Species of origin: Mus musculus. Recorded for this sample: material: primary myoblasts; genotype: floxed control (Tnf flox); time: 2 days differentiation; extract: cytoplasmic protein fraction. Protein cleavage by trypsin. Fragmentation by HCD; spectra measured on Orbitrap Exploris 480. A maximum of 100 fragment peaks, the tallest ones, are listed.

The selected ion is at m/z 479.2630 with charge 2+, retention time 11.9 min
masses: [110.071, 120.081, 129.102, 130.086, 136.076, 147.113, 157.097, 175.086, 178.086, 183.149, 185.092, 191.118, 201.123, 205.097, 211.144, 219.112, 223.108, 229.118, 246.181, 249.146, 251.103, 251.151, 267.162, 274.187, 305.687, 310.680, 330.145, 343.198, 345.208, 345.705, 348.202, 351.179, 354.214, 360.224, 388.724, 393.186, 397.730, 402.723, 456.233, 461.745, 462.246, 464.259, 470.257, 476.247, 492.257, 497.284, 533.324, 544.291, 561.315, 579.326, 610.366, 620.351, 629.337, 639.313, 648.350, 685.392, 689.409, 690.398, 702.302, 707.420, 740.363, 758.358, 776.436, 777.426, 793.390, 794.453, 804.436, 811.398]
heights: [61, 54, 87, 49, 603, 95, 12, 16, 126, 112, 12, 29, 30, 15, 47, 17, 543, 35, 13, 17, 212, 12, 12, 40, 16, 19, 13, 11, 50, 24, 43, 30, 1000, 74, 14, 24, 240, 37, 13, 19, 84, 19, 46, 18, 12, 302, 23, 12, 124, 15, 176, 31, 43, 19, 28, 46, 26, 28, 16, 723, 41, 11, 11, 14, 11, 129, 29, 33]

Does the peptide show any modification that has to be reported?
No modification to report.

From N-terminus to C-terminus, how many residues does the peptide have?
8 residues.

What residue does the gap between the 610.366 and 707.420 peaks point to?
The residue matching the gap of 97.054 is proline (P), residue mass 97.053.

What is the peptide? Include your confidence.
1. YSPLHNVK 0.99

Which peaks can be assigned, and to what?
110.07 H immonium, 129.10 y1-H2O+, 130.09 y1-NH3+, 136.08 Y immonium, 147.11 y1+, 157.10 SP-CO internal, 183.15 PL-CO internal, 185.09 SP internal, 211.14 PL internal, 223.11 a2+, 246.18 y2+, 249.15 y4++, 251.10 b2+, 251.15 LH internal, 305.69 y5++, 330.15 b3-H2O+, 343.20 y3-NH3+, 348.20 PLH internal, 351.18 HNV internal, 354.21 y6++, 360.22 y3+, 388.72 y7-H2O++, 397.73 y7++, 462.25 PLHN internal, 464.26 LHNV internal, 470.26 prec-H2O++, 497.28 y4+, 561.32 PLHNV internal, 610.37 y5+, 690.40 y6-NH3+, 707.42 y6+, 776.44 y7-H2O+, 777.43 y7-NH3+, 794.45 y7+

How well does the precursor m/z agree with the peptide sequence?
Calculation gives m/z 479.2613, hence an error of +3.6 ppm.

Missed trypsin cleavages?
No site was missed.